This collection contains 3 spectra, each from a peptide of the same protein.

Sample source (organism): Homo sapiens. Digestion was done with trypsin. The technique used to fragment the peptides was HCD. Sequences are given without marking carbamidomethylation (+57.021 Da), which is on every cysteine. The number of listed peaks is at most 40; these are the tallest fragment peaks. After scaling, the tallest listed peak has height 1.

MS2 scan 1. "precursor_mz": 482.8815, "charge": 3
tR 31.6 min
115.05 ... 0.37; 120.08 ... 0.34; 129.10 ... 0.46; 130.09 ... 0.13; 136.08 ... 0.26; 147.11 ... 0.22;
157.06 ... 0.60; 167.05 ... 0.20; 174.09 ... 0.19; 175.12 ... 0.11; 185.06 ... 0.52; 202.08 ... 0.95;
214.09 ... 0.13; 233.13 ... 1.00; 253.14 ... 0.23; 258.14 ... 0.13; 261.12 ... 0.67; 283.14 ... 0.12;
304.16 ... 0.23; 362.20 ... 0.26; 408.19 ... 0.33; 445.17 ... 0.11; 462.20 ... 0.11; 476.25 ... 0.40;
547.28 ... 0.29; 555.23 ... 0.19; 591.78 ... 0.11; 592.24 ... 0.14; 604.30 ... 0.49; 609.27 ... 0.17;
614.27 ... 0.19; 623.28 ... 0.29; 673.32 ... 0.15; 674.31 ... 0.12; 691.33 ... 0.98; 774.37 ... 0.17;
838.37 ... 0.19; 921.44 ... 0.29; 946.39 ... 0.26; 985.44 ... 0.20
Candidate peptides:
- SNPYFM[Oxidation]SGANSQK: 99%
Identified fragments:
  233.13 internal PY-CO
  691.33 y7
  202.08 b2
  261.12 internal PY
  185.06 b2-NH3
  604.30 y6
  129.10 y1-H2O
  476.25 y4
  120.08 imm. F
  408.19 internal PYF
  547.28 y5
  921.44 y9-CH4SO
  623.28 y11++
  136.08 imm. Y
  362.20 y3
  147.11 y1
  985.44 y9
  555.23 internal PYFM[Oxidation]
  838.37 y8
  174.09 a2
  774.37 y8-CH4SO
  609.27 b5
  673.32 y7-H2O
  592.24 b5-NH3
  130.09 y1-NH3
  258.14 y2-NH3
  674.31 y7-NH3
  462.20 b4
  445.17 b4-NH3

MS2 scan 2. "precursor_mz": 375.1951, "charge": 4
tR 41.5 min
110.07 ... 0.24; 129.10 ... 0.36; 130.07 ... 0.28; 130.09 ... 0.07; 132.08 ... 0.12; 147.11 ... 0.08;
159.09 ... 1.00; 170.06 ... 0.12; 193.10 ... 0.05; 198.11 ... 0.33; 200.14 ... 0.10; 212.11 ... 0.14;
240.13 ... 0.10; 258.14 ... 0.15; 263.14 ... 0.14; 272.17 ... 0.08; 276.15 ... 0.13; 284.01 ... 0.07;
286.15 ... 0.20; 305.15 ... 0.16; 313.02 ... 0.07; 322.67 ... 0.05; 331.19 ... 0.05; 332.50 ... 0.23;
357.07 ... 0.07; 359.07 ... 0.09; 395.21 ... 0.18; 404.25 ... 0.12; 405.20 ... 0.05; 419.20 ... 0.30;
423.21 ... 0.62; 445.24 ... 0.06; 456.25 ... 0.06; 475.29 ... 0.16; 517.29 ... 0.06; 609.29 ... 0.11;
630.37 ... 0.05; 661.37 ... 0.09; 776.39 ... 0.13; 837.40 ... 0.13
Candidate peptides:
- REHWLDWAKEK: 99%
Identified fragments:
  159.09 imm. W
  423.21 b3
  129.10 y1-H2O
  419.20 b6++
  110.07 imm. H
  286.15 b2
  395.21 a3
  475.29 y4
  305.15 b4++
  258.14 y2-H2O
  212.11 b3++
  837.40 b6
  776.39 y6
  276.15 y2
  404.25 y3
  609.29 b4
  200.14 internal AK
  661.37 y5
  147.11 y1
  130.09 y1-NH3
  445.24 y7++
  331.19 y5++
  322.67 y5-NH3++
  405.20 b3-H2O

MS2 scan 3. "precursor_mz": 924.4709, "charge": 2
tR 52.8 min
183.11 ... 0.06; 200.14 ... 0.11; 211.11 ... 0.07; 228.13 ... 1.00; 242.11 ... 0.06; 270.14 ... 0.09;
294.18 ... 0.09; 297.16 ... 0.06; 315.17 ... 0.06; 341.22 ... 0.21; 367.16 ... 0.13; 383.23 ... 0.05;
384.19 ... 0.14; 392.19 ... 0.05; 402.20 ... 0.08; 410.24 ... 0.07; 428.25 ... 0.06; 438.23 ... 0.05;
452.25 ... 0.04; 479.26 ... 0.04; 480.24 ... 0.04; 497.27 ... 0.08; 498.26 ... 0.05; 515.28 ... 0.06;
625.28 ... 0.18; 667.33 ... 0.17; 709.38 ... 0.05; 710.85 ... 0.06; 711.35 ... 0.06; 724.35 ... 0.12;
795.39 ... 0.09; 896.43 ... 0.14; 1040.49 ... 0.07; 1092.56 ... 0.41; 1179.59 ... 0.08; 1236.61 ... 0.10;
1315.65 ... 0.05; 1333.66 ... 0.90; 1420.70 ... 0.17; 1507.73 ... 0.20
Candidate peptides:
- INISSPGSPVTAVTDDFK: 99%
Identified fragments:
  228.13 b2
  1333.66 y13
  1092.56 y10
  341.22 b3
  1507.73 y15
  625.28 y5
  1420.70 y14
  667.33 y13++
  896.43 y8
  724.35 y6
  200.14 a2
  1236.61 y12
  795.39 y7
  294.18 y2
  1179.59 y11
  497.27 b5-H2O
  402.20 internal NISS
  211.11 b2-NH3
  410.24 b4-H2O
  297.16 internal NIS-H2O
  515.28 b5
  711.35 y14++ 13C
  428.25 b4
  242.11 internal SPG
  315.17 internal NIS
  710.85 y14++
  438.23 internal PGSPV
  498.26 y9++
  1315.65 y13-H2O

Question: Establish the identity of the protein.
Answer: Solute carrier family 15 member 1 (SLC15A1, P46059).

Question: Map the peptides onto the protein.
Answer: REHWLDWAKEK (258-268), INISSPGSPVTAVTDDFK (438-455), SNPYFMSGANSQK (694-706).

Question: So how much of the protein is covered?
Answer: 42 of the 708 residues, or 6%.